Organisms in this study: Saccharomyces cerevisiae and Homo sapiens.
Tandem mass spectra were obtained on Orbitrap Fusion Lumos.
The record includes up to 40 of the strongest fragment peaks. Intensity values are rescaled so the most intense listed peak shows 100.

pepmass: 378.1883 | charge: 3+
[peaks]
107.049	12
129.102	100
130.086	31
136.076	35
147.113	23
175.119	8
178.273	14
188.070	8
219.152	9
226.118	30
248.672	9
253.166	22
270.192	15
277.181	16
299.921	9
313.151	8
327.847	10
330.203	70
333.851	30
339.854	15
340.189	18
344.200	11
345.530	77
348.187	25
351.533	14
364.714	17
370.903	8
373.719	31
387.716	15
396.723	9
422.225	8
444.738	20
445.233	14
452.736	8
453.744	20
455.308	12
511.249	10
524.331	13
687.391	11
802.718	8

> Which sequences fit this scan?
{"IRKGS[Phospho]YSNK": "99%"}

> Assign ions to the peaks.
147.113 = y1, 348.187 = y3, 511.249 = y4, 270.192 = b2, 455.308 = b4, 129.102 = y1-H2O, 130.086 = y1-NH3, 253.166 = b2-NH3, 219.152 = b4-H2O++, 524.331 = b5-H3PO4, 687.391 = b6-H3PO4, 344.200 = b6-H3PO4++, 387.716 = b7-H3PO4++, 444.738 = b8-H3PO4++, 345.530 = p-H3PO4+++, 136.076 = imm. Y, 445.233 = b8-H3PO4++ iso1

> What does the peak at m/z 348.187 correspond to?
At m/z 348.187: y3, corresponding to the last 3 residues (SNK), charge 1+.

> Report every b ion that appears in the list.
b2 and b4.

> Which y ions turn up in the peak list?
y1, y3 and y4.